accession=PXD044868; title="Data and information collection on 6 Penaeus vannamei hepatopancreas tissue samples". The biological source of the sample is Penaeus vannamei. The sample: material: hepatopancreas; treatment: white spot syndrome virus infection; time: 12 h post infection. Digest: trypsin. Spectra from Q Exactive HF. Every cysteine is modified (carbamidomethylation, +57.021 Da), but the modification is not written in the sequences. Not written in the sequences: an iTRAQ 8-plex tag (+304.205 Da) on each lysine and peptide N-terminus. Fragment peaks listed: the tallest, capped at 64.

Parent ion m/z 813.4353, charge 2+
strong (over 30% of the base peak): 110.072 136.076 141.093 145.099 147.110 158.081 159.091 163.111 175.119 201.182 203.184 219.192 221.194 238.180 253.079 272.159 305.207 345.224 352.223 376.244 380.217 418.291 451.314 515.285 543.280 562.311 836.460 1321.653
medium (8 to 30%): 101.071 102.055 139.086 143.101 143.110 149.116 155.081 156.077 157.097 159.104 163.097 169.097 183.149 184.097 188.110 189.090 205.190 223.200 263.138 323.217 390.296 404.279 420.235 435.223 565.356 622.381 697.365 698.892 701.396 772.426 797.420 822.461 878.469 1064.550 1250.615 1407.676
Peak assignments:
| m/z | ion |
|---|---|
| 175.119 | y1 +R |
| 345.224 | y3 +VA |
| 878.469 | y8 |
| 1064.550 | y9 +W |
| 1250.615 | y11 +AD |
| 376.244 | b1 +A |
| 562.311 | b3 +AD |
| 159.091 | imm(W) |
ID: AADWLFSADVAR, good, 90%
PTMs: only the fixed ones | Error: +2.7 ppm | Backbone bonds with an ion: 5 of 11 | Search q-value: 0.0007 | Protein's organism: Penaeus vannamei | Measured neutral mass: 1624.856 Da